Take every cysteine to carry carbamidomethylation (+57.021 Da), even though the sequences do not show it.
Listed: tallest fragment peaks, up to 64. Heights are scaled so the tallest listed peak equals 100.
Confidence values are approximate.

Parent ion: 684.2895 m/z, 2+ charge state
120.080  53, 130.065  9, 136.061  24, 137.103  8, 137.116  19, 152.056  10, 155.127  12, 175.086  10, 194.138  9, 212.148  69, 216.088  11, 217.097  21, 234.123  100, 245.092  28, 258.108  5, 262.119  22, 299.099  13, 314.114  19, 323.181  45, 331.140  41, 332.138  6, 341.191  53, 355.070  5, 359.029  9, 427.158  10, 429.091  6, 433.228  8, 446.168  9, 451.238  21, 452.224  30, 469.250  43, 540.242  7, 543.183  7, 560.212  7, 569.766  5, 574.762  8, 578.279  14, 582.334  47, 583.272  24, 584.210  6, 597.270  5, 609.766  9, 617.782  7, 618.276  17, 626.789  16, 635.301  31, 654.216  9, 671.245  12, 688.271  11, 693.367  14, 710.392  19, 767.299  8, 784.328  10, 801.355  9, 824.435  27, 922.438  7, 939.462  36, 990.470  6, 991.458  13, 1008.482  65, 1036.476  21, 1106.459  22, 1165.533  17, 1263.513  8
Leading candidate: NFS[Phospho]DNQLQEGK[Label:13C(6)15N(2)] (very strong, 99%)
Modified residues: phosphorylation on S3 and a heavy SILAC label on K11; Molecular formula: C47[13C]6H83N14[15N]2O24P; Calculated monoisotopic mass: 1366.5646 Da; Intensity explained: 70%; Bonds covered: 9 of 10; Taxon: Homo sapiens; Observed mass: 1366.564 Da
Explained peaks: 120.080: F immonium | 137.116: y1-H2O | 155.127: y1 | 194.138: y2-H2O | 212.148: y2 | 234.123: a2 | 245.092: b2-NH3 | 258.108: internal QE | 262.119: b2 | 323.181: y3-H2O | 331.140: b3-H3PO4 | 332.138: b3-H3PO4 isotope | 341.191: y3 | 446.168: b4-H3PO4 | 451.238: y4-H2O | 452.224: y4-NH3 | 469.250: y4 | 560.212: b5-H3PO4 | 578.279: y10-H3PO4 2+ | 582.334: y5 | 635.301: p-H3PO4 2+ | 688.271: b6-H3PO4 | 693.367: y6-NH3 | 710.392: y6 | 801.355: b7-H3PO4 | 824.435: y7 | 922.438: y8-NH3 | 939.462: y8 | 1008.482: y9-H3PO4 | 1106.459: y9

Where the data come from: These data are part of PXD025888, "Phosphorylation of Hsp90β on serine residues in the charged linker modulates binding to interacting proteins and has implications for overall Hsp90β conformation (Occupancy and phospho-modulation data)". The sample under study is from Homo sapiens. Run on Orbitrap Fusion.